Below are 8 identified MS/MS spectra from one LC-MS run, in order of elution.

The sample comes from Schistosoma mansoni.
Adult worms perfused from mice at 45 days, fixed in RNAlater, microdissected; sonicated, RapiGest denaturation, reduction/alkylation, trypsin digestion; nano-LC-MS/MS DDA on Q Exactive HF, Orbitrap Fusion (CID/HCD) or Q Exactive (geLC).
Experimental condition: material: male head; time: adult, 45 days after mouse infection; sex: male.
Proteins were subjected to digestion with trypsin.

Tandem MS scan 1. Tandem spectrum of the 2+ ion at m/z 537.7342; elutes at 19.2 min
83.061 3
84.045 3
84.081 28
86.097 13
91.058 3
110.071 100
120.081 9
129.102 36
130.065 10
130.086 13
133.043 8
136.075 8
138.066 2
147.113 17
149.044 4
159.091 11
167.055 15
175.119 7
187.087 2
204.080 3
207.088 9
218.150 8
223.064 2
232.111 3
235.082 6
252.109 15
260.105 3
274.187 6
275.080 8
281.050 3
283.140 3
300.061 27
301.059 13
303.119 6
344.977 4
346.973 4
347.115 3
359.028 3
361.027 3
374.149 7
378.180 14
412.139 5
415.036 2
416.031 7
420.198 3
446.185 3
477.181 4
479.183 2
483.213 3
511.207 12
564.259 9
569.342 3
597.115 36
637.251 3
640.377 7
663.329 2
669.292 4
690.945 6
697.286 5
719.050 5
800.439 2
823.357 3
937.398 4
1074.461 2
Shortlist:
- HNC(cam)VWC(cam)AK (confidence 0.99)
Monoisotopic mass: 1073.4535 Da | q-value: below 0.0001 | Order taken from the database: none
Fragment annotation:
83.061 3 ?
84.045 3 ?
84.081 28 Imm-K-NH3
86.097 13 ?
91.058 3 ?
110.071 100 Imm-H
120.081 9 ?
129.102 36 y1-H2O
130.065 10 ?
130.086 13 y1-NH3
133.043 8 Imm-C(cam)
136.075 8 ?
138.066 2 ?
147.113 17 y1
149.044 4 ?
159.091 11 Imm-W
167.055 15 ?
175.119 7 ?
187.087 2 ?
204.080 3 ?
207.088 9 ?
218.150 8 y2
223.064 2 ?
232.111 3 ?
235.082 6 b2-NH3
252.109 15 b2
260.105 3 ?
274.187 6 ?
275.080 8 ?
281.050 3 ?
283.140 3 ?
300.061 27 ?
301.059 13 ?
303.119 6 ?
344.977 4 ?
346.973 4 ?
347.115 3 ?
359.028 3 ?
361.027 3 ?
374.149 7 internal NC(cam)V
378.180 14 y3
412.139 5 b3
415.036 2 ?
416.031 7 ?
420.198 3 ?
446.185 3 internal C(cam)VW
477.181 4 ?
479.183 2 ?
483.213 3 a4
511.207 12 b4
564.259 9 y4
569.342 3 ?
597.115 36 ?
637.251 3 ?
640.377 7 ?
663.329 2 y5
669.292 4 a5
690.945 6 ?
697.286 5 b5
719.050 5 ?
800.439 2 ?
823.357 3 y6
937.398 4 y7
1074.461 2 prec

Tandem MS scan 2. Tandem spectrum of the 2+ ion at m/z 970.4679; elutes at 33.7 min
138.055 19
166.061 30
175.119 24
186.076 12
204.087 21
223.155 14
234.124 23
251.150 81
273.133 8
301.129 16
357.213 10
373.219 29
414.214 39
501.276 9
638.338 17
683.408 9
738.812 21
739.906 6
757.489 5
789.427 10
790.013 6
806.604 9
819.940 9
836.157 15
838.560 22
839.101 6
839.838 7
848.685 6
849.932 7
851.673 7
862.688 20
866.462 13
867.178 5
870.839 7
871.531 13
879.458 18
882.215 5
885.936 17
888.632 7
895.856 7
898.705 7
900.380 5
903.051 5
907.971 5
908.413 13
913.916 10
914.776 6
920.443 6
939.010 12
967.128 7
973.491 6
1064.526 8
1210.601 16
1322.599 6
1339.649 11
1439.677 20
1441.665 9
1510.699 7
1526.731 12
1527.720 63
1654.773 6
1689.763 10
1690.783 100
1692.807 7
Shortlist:
- IHYSTENTENIHQPTR (confidence 0.90)
Monoisotopic mass: 1938.9184 Da | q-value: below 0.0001 | Order taken from the database: S4-I11, P14-T15
Fragment annotation:
138.055 19 ?
166.061 30 ?
175.119 24 y1
186.076 12 ?
204.087 21 ?
223.155 14 a2
234.124 23 ?
251.150 81 b2
273.133 8 ?
301.129 16 ?
357.213 10 ?
373.219 29 y3
414.214 39 b3
501.276 9 y4
638.338 17 y5
683.408 9 ?
738.812 21 ?
739.906 6 ?
757.489 5 ?
789.427 10 ?
790.013 6 ?
806.604 9 ?
819.940 9 ?
836.157 15 ?
838.560 22 ?
839.101 6 ?
839.838 7 ?
848.685 6 ?
849.932 7 ?
851.673 7 ?
862.688 20 ?
866.462 13 ?
867.178 5 ?
870.839 7 ?
871.531 13 ?
879.458 18 ?
882.215 5 ?
885.936 17 ?
888.632 7 ?
895.856 7 ?
898.705 7 ?
900.380 5 ?
903.051 5 ?
907.971 5 ?
908.413 13 ?
913.916 10 y15²⁺
914.776 6 ?
920.443 6 ?
939.010 12 ?
967.128 7 ?
973.491 6 ?
1064.526 8 ?
1210.601 16 ?
1322.599 6 ?
1339.649 11 ?
1439.677 20 ?
1441.665 9 ?
1510.699 7 ?
1526.731 12 y13
1527.720 63 ?
1654.773 6 ?
1689.763 10 y14
1690.783 100 ?
1692.807 7 ?

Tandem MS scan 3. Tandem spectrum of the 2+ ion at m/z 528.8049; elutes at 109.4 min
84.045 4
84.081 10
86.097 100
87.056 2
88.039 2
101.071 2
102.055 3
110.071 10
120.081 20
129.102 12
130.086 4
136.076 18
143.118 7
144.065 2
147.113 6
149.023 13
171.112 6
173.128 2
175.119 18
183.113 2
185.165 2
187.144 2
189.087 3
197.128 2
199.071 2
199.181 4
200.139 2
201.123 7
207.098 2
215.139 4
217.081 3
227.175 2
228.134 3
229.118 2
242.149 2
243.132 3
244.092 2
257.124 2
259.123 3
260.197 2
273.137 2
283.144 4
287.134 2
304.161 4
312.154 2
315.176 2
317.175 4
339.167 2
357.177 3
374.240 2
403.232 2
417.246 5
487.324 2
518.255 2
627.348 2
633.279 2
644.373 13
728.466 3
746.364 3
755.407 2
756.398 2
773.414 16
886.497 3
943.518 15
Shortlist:
- LGIENLIER (confidence 0.99)
Monoisotopic mass: 1055.5975 Da | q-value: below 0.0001 | Order taken from the database: N5-L6
Fragment annotation:
84.045 4 Imm-E-H2O
84.081 10 ?
86.097 100 Imm-L/I
87.056 2 Imm-N
88.039 2 ?
101.071 2 ?
102.055 3 Imm-E
110.071 10 ?
120.081 20 ?
129.102 12 ?
130.086 4 ?
136.076 18 ?
143.118 7 a2
144.065 2 ?
147.113 6 ?
149.023 13 ?
171.112 6 b2
173.128 2 ?
175.119 18 y1
183.113 2 ?
185.165 2 ?
187.144 2 ?
189.087 3 ?
197.128 2 ?
199.071 2 ?
199.181 4 internal LI-CO
200.139 2 internal NL-CO
201.123 7 ?
207.098 2 ?
215.139 4 internal IE-CO
217.081 3 ?
227.175 2 internal LI
228.134 3 internal NL
229.118 2 ?
242.149 2 ?
243.132 3 internal IE
244.092 2 internal EN
257.124 2 ?
259.123 3 ?
260.197 2 ?
273.137 2 ?
283.144 4 ?
287.134 2 y2-NH3
304.161 4 y2
312.154 2 ?
315.176 2 ?
317.175 4 ?
339.167 2 internal IEN-H2O
357.177 3 internal IEN
374.240 2 ?
403.232 2 ?
417.246 5 y3
487.324 2 ?
518.255 2 ?
627.348 2 y5-NH3
633.279 2 ?
644.373 13 y5
728.466 3 ?
746.364 3 ?
755.407 2 y6-H2O
756.398 2 ?
773.414 16 y6
886.497 3 y7
943.518 15 y8

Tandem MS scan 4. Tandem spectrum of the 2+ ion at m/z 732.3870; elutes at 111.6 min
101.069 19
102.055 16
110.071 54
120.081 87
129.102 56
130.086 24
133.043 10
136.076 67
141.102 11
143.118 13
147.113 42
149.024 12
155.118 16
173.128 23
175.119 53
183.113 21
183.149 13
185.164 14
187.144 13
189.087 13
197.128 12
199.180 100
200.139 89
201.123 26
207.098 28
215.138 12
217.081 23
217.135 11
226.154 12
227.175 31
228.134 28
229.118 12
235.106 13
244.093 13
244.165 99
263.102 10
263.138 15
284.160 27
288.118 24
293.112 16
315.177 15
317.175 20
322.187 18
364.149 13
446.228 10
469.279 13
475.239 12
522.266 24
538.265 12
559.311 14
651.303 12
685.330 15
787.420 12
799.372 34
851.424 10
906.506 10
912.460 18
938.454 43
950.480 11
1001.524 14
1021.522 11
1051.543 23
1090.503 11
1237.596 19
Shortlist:
- LISEAYEVLSDPK (confidence 0.99)
Monoisotopic mass: 1462.7555 Da | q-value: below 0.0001 | Order taken from the database: S3-E4, E7-V8, S10-D11
Fragment annotation:
101.069 19 ?
102.055 16 Imm-E
110.071 54 ?
120.081 87 ?
129.102 56 y1-H2O
130.086 24 y1-NH3
133.043 10 ?
136.076 67 Imm-Y
141.102 11 ?
143.118 13 ?
147.113 42 y1
149.024 12 ?
155.118 16 ?
173.128 23 ?
175.119 53 ?
183.113 21 ?
183.149 13 ?
185.164 14 ?
187.144 13 ?
189.087 13 ?
197.128 12 ?
199.180 100 a2
200.139 89 ?
201.123 26 ?
207.098 28 ?
215.138 12 ?
217.081 23 ?
217.135 11 ?
226.154 12 y2-H2O
227.175 31 b2
228.134 28 ?
229.118 12 ?
235.106 13 ?
244.093 13 ?
244.165 99 y2
263.102 10 ?
263.138 15 ?
284.160 27 ?
288.118 24 internal SEA
293.112 16 ?
315.177 15 ?
317.175 20 ?
322.187 18 ?
364.149 13 internal EAY
446.228 10 y4
469.279 13 ?
475.239 12 ?
522.266 24 ?
538.265 12 ?
559.311 14 y5
651.303 12 ?
685.330 15 ?
787.420 12 y7
799.372 34 ?
851.424 10 ?
906.506 10 ?
912.460 18 ?
938.454 43 ?
950.480 11 y8
1001.524 14 ?
1021.522 11 y9
1051.543 23 ?
1090.503 11 ?
1237.596 19 y11

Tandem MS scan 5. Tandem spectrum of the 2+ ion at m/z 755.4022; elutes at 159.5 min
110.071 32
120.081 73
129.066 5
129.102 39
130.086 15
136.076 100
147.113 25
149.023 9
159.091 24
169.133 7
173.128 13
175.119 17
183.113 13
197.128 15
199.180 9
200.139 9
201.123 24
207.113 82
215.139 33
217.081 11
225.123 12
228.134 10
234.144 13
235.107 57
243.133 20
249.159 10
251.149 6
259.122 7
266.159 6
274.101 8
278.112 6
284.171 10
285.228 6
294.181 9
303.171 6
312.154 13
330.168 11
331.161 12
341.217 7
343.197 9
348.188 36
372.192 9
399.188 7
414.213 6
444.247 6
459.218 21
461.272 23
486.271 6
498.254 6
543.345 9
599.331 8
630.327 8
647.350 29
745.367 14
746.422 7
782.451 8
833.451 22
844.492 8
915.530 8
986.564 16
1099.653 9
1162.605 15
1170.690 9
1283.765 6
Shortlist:
- AYLSEISVWLNSK (confidence 0.99)
Monoisotopic mass: 1508.7875 Da | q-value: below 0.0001 | Order taken from the database: A1-Y2, S4-I6
Fragment annotation:
110.071 32 ?
120.081 73 ?
129.066 5 ?
129.102 39 y1-H2O
130.086 15 y1-NH3
136.076 100 Imm-Y
147.113 25 y1
149.023 9 ?
159.091 24 Imm-W
169.133 7 ?
173.128 13 internal LS-CO
175.119 17 ?
183.113 13 internal LS-H2O
197.128 15 ?
199.180 9 ?
200.139 9 internal LN-CO
201.123 24 internal LS
207.113 82 a2
215.139 33 internal EI-CO
217.081 11 internal SE
225.123 12 internal EI-H2O
228.134 10 internal LN
234.144 13 y2
235.107 57 b2
243.133 20 internal EI
249.159 10 ?
251.149 6 ?
259.122 7 ?
266.159 6 ?
274.101 8 ?
278.112 6 ?
284.171 10 ?
285.228 6 ?
294.181 9 ?
303.171 6 ?
312.154 13 internal LSE-H2O
330.168 11 internal LSE
331.161 12 y3-NH3
341.217 7 ?
343.197 9 ?
348.188 36 b3
372.192 9 ?
399.188 7 ?
414.213 6 internal WLN
444.247 6 y4-NH3
459.218 21 ?
461.272 23 y4
486.271 6 internal ISVW
498.254 6 ?
543.345 9 ?
599.331 8 ?
630.327 8 y5-NH3
647.350 29 y5
745.367 14 ?
746.422 7 y6
782.451 8 ?
833.451 22 y7
844.492 8 ?
915.530 8 ?
986.564 16 ?
1099.653 9 ?
1162.605 15 b10
1170.690 9 ?
1283.765 6 ?

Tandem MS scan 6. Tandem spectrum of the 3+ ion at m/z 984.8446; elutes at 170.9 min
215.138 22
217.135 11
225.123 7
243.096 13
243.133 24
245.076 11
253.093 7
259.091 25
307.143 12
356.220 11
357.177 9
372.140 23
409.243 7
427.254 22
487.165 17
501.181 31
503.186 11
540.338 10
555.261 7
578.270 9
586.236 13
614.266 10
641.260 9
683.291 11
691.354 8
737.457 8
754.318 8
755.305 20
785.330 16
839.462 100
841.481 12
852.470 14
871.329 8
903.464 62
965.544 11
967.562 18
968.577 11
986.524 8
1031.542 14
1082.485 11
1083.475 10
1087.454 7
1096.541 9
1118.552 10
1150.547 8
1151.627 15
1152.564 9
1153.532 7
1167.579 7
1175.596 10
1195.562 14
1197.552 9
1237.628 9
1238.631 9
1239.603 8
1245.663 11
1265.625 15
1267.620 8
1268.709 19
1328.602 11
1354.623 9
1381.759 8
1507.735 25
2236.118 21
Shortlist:
- ELIALLHDGETAEDLSTLKPEELLM(ox)R (confidence 0.90)
Monoisotopic mass: 2951.5162 Da | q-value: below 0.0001 | Order taken from the database: E1-L2, H7-D14, L15-S16, T17-L18, P20-R26
Fragment annotation:
215.138 22 a2
217.135 11 ?
225.123 7 b2-H2O
243.096 13 ?
243.133 24 b2
245.076 11 ?
253.093 7 ?
259.091 25 ?
307.143 12 ?
356.220 11 b3
357.177 9 ?
372.140 23 ?
409.243 7 b4-H2O
427.254 22 b4
487.165 17 ?
501.181 31 ?
503.186 11 ?
540.338 10 b5
555.261 7 ?
578.270 9 ?
586.236 13 ?
614.266 10 ?
641.260 9 ?
683.291 11 ?
691.354 8 ?
737.457 8 ?
754.318 8 ?
755.305 20 ?
785.330 16 ?
839.462 100 y7-CH4SO
841.481 12 ?
852.470 14 ?
871.329 8 ?
903.464 62 y7
965.544 11 ?
967.562 18 ?
968.577 11 ?
986.524 8 ?
1031.542 14 y8
1082.485 11 ?
1083.475 10 ?
1087.454 7 ?
1096.541 9 ?
1118.552 10 y20-CH4SO²⁺
1150.547 8 y20²⁺
1151.627 15 ?
1152.564 9 ?
1153.532 7 ?
1167.579 7 ?
1175.596 10 ?
1195.562 14 ?
1197.552 9 ?
1237.628 9 ?
1238.631 9 ?
1239.603 8 ?
1245.663 11 y10
1265.625 15 ?
1267.620 8 ?
1268.709 19 ?
1328.602 11 ?
1354.623 9 ?
1381.759 8 ?
1507.735 25 b14
2236.118 21 y20-CH4SO

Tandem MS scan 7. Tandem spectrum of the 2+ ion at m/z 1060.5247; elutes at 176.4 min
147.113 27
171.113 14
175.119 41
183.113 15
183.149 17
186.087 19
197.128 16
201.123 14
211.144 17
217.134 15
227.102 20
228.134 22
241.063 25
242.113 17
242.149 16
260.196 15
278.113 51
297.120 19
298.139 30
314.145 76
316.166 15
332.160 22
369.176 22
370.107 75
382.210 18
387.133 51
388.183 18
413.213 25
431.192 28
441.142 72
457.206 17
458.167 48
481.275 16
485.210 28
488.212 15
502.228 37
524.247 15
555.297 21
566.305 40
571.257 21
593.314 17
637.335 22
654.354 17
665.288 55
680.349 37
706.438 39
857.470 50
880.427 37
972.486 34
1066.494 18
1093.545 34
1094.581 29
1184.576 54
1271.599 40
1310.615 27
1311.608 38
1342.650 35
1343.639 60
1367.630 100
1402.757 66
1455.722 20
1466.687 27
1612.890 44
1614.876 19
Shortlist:
- ANQVAGLVGPFADAESMMALK (confidence 0.99)
Monoisotopic mass: 2119.0442 Da | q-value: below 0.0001 | Order taken from the database: A1-N2, A5-L7, P10-F11, A12-D13, A14-E15, M17-A19
Fragment annotation:
147.113 27 y1
171.113 14 ?
175.119 41 ?
183.113 15 ?
183.149 17 ?
186.087 19 b2
197.128 16 ?
201.123 14 ?
211.144 17 ?
217.134 15 ?
227.102 20 ?
228.134 22 internal VAG
241.063 25 ?
242.113 17 ?
242.149 16 internal AGL
260.196 15 y2
278.113 51 ?
297.120 19 b3-NH3
298.139 30 ?
314.145 76 b3
316.166 15 internal PFA
332.160 22 ?
369.176 22 ?
370.107 75 ?
382.210 18 ?
387.133 51 ?
388.183 18 ?
413.213 25 b4
431.192 28 internal PFAD
441.142 72 ?
457.206 17 ?
458.167 48 ?
481.275 16 ?
485.210 28 ?
488.212 15 ?
502.228 37 internal PFADA
524.247 15 b6-NH3
555.297 21 ?
566.305 40 ?
571.257 21 ?
593.314 17 y5
637.335 22 b7-NH3
654.354 17 b7
665.288 55 ?
680.349 37 y6
706.438 39 ?
857.470 50 ?
880.427 37 y8
972.486 34 ?
1066.494 18 y10
1093.545 34 ?
1094.581 29 ?
1184.576 54 ?
1271.599 40 ?
1310.615 27 y12
1311.608 38 y12+i
1342.650 35 ?
1343.639 60 ?
1367.630 100 y13
1402.757 66 ?
1455.722 20 ?
1466.687 27 y14
1612.890 44 ?
1614.876 19 ?

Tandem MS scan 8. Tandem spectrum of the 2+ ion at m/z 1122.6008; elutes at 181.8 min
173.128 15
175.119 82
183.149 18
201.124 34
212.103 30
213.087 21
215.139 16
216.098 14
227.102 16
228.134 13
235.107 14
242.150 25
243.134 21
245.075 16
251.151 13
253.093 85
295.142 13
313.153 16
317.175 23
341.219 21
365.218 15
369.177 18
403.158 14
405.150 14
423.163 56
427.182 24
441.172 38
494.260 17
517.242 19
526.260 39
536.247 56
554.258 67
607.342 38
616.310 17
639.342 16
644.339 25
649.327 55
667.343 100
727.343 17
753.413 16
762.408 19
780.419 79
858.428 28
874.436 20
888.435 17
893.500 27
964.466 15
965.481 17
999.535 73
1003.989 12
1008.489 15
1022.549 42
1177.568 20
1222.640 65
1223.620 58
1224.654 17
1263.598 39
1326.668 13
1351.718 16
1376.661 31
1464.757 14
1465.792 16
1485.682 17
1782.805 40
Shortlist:
- HDSTILLIEPNTGFVLEAFK (confidence 0.99)
Monoisotopic mass: 2243.1838 Da | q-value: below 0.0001 | Order taken from the database: H1-D2, S3-T4, P10-V15, A18-K20
Fragment annotation:
173.128 15 ?
175.119 82 ?
183.149 18 ?
201.124 34 ?
212.103 30 internal PN
213.087 21 ?
215.139 16 internal TI
216.098 14 internal NT
227.102 16 internal EP
228.134 13 ?
235.107 14 ?
242.150 25 ?
243.134 21 internal IE
245.075 16 ?
251.151 13 ?
253.093 85 b2
295.142 13 ?
313.153 16 ?
317.175 23 ?
341.219 21 ?
365.218 15 y3
369.177 18 ?
403.158 14 ?
405.150 14 ?
423.163 56 b4-H2O
427.182 24 ?
441.172 38 b4
494.260 17 y4
517.242 19 internal PNTGF
526.260 39 a5
536.247 56 b5-H2O
554.258 67 b5
607.342 38 y5
616.310 17 internal PNTGFV
639.342 16 a6
644.339 25 ?
649.327 55 b6-H2O
667.343 100 b6
727.343 17 ?
753.413 16 ?
762.408 19 b7-H2O
780.419 79 b7
858.428 28 ?
874.436 20 ?
888.435 17 ?
893.500 27 b8
964.466 15 ?
965.481 17 ?
999.535 73 ?
1003.989 12 ?
1008.489 15 ?
1022.549 42 b9
1177.568 20 ?
1222.640 65 y11
1223.620 58 ?
1224.654 17 ?
1263.598 39 ?
1326.668 13 ?
1351.718 16 ?
1376.661 31 ?
1464.757 14 y13
1465.792 16 ?
1485.682 17 ?
1782.805 40 ?